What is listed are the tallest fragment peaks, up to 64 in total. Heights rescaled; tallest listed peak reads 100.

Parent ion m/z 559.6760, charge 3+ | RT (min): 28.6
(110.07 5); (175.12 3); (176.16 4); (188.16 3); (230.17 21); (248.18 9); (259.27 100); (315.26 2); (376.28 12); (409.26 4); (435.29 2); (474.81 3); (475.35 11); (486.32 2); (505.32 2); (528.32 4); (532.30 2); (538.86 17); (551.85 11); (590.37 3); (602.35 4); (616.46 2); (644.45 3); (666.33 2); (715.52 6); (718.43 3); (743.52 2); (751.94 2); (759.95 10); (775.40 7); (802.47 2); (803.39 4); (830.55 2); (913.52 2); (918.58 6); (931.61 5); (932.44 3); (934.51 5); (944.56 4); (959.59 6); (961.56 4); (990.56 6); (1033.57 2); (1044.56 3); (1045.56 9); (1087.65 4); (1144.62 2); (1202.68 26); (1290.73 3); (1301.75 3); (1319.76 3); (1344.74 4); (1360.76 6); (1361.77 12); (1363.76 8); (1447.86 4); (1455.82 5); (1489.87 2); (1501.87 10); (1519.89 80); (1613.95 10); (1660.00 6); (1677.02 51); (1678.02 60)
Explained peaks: 376.28 -> y1 +K[TMT6plex] | 475.35 -> y2 +V | 590.37 -> y3 +D | 718.43 -> y4 +Q | 934.51 -> y6 +SE | 1033.57 -> y7 +V | 644.45 -> b2 +[TMT6plex]-GK[TMT6plex] | 743.52 -> b3 +V | 830.55 -> b4 +S | 959.59 -> b5 +E | 1087.65 -> b6 +Q | 1202.68 -> b7 +D | 1301.75 -> b8 +V | 616.46 -> a2 | 715.52 -> a3 | 1677.02 -> p | 230.17 -> tag ion | 1678.02 -> p iso1
Candidate: [TMT6plex]-GK[TMT6plex]VSEQDVK[TMT6plex], 90%
Chemical formula: C65[13C]12H132N15[15N]3O22
Monoisotopic mass: 1676.0077 Da
Matched intensity: 36%
Backbone bonds with an ion: 7 of 8
Source protein: Signal recognition particle protein (ffh, P37105)
Location: 21-29
Organism: Bacillus subtilis
Observed mass: 1676.006 Da
Order not shown by the fragments: G1-K2

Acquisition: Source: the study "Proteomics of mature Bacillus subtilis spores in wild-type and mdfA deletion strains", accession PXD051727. The sample material stems from Bacillus subtilis PY79. The study asks how metabolic differentiation during sporulation, which depends on the mdfA (yjbA) gene, affects the proteome of mature Bacillus subtilis spores. Wild-type and mdfA deletion spores were labelled with two TMT10plex tags (129C and 130N), combined, and split into eight high-pH reversed-phase fractions. The sample: strain: PY79; material: mature spores; extract: high pH reversed-phase peptide fraction; fraction: 4. Cleaved with trypsin. MS instrument: Orbitrap Fusion.